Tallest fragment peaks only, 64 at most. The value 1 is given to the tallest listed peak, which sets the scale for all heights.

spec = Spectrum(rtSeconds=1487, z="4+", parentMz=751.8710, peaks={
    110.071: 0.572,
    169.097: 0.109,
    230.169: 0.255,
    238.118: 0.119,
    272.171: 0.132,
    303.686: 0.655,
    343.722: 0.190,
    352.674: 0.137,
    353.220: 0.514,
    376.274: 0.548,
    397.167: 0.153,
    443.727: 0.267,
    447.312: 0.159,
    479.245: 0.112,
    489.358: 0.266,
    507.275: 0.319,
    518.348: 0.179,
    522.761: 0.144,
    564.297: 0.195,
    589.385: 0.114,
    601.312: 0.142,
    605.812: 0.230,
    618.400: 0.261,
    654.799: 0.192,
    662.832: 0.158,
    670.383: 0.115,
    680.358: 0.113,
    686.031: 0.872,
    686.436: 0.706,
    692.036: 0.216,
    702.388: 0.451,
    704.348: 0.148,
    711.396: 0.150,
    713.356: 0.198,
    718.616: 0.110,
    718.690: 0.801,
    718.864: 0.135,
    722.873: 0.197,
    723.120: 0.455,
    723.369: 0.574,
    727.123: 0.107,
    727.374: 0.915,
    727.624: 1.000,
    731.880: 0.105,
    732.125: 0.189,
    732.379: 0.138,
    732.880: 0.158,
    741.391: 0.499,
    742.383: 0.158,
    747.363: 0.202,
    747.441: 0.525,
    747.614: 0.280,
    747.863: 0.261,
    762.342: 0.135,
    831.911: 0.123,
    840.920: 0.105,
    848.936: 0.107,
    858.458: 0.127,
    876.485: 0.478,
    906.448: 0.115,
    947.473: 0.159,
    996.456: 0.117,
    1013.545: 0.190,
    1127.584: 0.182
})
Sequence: (+229.16)-RHT(+79.97)VTASMDNTPASVNHEEELK(+229.16)
Match probability: 99%
Modified residues: a TMT 6/10/11-plex tag on the N-terminus, phosphorylation on T3 and a TMT 6/10/11-plex tag on K22
Molecular formula: C117[13C]8H205N34[15N]2O45PS
Calculated mass: 3003.4527 Da
Error: +0.7 ppm
Intensity explained: 61%
Cleavages seen: 11 of 21
Species: Danio rerio
Order not fixed by the main ion series: R1-T3, V4-M8, N10-T11, P12-V15
Fragment annotation: 110.071 -> Imm-H, 169.097 -> internal-PA, 230.169 -> intact tag, 303.686 -> b3-H3PO4++, 352.674 -> b3++, 353.220 -> b4-H3PO4++, 376.274 -> y1, 443.727 -> b5-H2O++, 479.245 -> b6-H2O++, 489.358 -> y2, 507.275 -> y6++, 522.761 -> b7-H2O++, 564.297 -> y7++, 605.812 -> b9-H3PO4++, 618.400 -> y3, 654.799 -> b9++, 662.832 -> b10-H3PO4++, 704.348 -> b3, 713.356 -> b11-H3PO4++, 727.374 -> p-H3PO4++++, 727.624 -> p-H3PO4++++ iso1, 732.379 -> y11-H2O++, 732.880 -> y11-NH3++, 741.391 -> y11++, 747.363 -> p-H2O++++, 747.441 -> y4, 747.614 -> p-NH3++++, 747.863 -> p-NH3++++ iso1, 762.342 -> b11++, 840.920 -> b14-H3PO4++, 848.936 -> y13++, 876.485 -> y5, 906.448 -> y14++, 947.473 -> b16-H3PO4++, 996.456 -> b16++, 1013.545 -> y6, 1127.584 -> y7

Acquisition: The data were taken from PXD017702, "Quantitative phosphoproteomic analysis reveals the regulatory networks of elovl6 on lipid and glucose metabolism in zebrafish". The sample was sourced from Danio rerio. Liver lysis in 8 M urea, trypsin digestion, TMT labelling and pooling, high-pH reverse-phase fractionation into 6 fractions, IMAC phosphopeptide enrichment; nanoLC (EASY-nLC 1000) Q Exactive Plus DDA, HCD. The proteins had been digested by trypsin. Acquisition: HCD on Q Exactive Plus.